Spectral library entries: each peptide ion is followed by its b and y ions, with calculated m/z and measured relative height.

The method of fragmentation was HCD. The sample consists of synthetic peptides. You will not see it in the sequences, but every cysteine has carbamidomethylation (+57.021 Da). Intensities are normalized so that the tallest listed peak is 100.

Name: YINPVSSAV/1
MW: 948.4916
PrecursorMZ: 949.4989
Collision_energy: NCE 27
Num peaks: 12
189.123 1 y2
276.155 1 y3
277.155 6 b2
363.187 4 y4
391.198 32 b3
488.250 14 b4
559.309 100 y6
587.319 23 b5
673.352 22 y7
674.351 13 b6
761.383 11 b7
832.420 19 b8

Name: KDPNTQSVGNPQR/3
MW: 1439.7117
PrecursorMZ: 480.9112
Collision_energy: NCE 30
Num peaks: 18
175.119 14 y1
200.619 9 y3++
244.129 7 b2
257.640 3 y4++
278.640 6 b5++
303.178 3 y2
386.185 4 b7++
400.230 46 y3
455.225 14 b4
514.273 14 y4
556.273 10 b5
569.778 9 b11++
571.295 100 y5
599.302 9 y11++
670.363 21 y6
684.331 10 b6
757.395 38 y7
771.363 17 b7

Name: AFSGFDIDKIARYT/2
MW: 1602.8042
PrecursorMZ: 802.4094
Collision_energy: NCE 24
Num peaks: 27
219.113 19 b2
283.129 3 y2
306.145 9 b3
363.166 9 b4
439.230 10 y3
490.282 2 y8++
510.267 28 y4
547.796 4 y9++
621.330 12 y10++
623.351 20 y5
625.262 14 b6
649.841 32 y11++
661.349 32 b12++
693.357 100 y12++
738.346 7 b7
742.880 32 b13++
751.446 30 y6
766.891 21 y13++
853.373 12 b8
866.473 31 y7
979.557 21 y8
981.468 4 b9
1094.584 33 y9
1165.589 4 b11
1241.652 6 y10
1298.674 9 y11
1385.706 17 y12

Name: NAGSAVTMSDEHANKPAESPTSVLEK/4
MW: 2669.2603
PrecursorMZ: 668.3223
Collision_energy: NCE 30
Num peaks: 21
147.113 18 y1
186.087 64 b2
387.224 5 y7++
389.239 6 y3
579.306 18 y11++
690.665 7 y19+++
724.348 74 y20+++
735.894 7 y14++
757.370 27 y21+++
773.440 27 y7
781.049 9 y22+++
804.423 15 y15++
829.067 33 y24+++
860.472 7 y8
926.458 15 y17++
969.974 48 y18++
989.515 8 y9
1035.494 47 y19++
1086.018 100 y20++
1135.552 7 y21++
1157.605 31 y11

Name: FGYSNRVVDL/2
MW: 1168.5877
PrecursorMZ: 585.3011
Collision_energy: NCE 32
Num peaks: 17
132.102 19 y1
205.097 33 b2
247.129 42 y2
346.197 4 y3
363.172 10 b6++
368.160 5 b3
412.706 6 b7++
519.754 2 b9++
601.367 7 y5
715.410 23 y6
725.337 28 b6
802.442 99 y7
824.405 32 b7
923.473 34 b8
965.505 54 y8
1022.527 100 y9
1038.500 29 b9

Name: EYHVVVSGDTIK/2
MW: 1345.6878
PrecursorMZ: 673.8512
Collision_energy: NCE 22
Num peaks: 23
147.113 6 y1
260.197 2 y2
293.113 2 b2
361.245 8 y3
430.172 40 b3
476.271 1 y4
527.798 100 y10++
529.241 37 b4
533.293 8 y5
544.256 2 b10++
609.330 21 y11++
620.325 21 y6
628.309 20 b5
719.393 32 y7
727.377 12 b6
814.409 4 b7
818.462 62 y8
871.431 1 b8
917.530 33 y9
986.458 4 b9
1054.589 5 y10
1087.505 2 b10
1200.589 3 b11

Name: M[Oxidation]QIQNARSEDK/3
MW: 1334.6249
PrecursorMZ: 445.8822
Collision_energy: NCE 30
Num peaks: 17
147.113 38 y1
262.140 47 y2
276.101 24 b2
317.661 2 y5++
353.180 16 y6++
389.185 16 b3
410.201 35 y7++
473.232 2 b8++
474.231 91 y8++
478.214 8 y4
530.773 100 y9++
537.753 1 b9++
594.802 14 y10++
634.315 6 y5
705.353 9 y6
819.396 32 y7
947.454 13 y8

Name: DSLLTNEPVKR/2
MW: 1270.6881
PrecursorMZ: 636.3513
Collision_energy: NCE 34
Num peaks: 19
175.119 46 y1
203.066 17 b2
303.214 5 y2
316.150 40 b3
371.714 3 y6++
402.282 1 y3
422.238 15 y7++
429.234 8 b4
478.780 20 y8++
499.335 46 y4
530.282 4 b5
535.322 8 y9++
578.838 12 y10++
628.378 17 y5
742.421 51 y6
773.368 2 b7
843.468 100 y7
956.552 39 y8
1069.636 3 y9

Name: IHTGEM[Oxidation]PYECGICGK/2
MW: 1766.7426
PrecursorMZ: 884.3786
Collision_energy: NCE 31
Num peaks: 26
147.113 6 y1
204.134 16 y2
251.150 100 b2
352.198 22 b3
364.165 47 y3
409.219 2 b4
477.249 4 y4
534.270 12 y5
538.262 10 b5
542.234 1 y9++
646.258 2 b11++
685.297 14 b6
694.301 21 y6
759.307 3 y13++
823.344 12 y7
827.837 16 y14++
945.413 3 b8
986.407 3 y8
1074.456 4 b9
1083.460 39 y9
1230.495 5 y10
1291.508 5 b11
1359.538 1 y11
1404.592 3 b12
1416.559 9 y12
1517.607 15 y13